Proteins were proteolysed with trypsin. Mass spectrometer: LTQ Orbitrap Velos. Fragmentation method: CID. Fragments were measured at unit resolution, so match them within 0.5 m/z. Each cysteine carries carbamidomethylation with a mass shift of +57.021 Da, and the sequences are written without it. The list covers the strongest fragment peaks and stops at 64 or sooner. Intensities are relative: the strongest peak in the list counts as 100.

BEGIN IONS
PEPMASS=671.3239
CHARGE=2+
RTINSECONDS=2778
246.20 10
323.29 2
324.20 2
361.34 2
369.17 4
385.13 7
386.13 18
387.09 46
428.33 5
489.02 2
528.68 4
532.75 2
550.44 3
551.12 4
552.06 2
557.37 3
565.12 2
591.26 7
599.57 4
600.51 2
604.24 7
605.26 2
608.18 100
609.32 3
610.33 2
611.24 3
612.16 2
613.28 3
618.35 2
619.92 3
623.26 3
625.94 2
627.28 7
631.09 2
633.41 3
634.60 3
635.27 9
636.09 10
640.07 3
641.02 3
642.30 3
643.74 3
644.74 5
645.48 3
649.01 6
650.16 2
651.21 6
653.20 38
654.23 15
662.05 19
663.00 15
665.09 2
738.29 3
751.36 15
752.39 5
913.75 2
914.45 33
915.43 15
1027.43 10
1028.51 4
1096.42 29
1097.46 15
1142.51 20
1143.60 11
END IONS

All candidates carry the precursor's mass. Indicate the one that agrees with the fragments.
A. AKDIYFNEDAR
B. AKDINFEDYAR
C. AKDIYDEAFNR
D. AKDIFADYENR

The answer is A.

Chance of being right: 0.99
Identified fragments: 914.45 y7, 1096.42 b9, 1142.51 y9, 915.43 y7 iso1, 1097.46 b9 iso1, 751.36 y6, 1143.60 y9 iso1, 246.20 y2, 1027.43 y8, 636.09 y10++, 604.24 y5, 591.26 b5, 428.33 b4, 752.39 y6 iso1, 1028.51 y8 iso1, 738.29 b6, 605.26 y5 iso1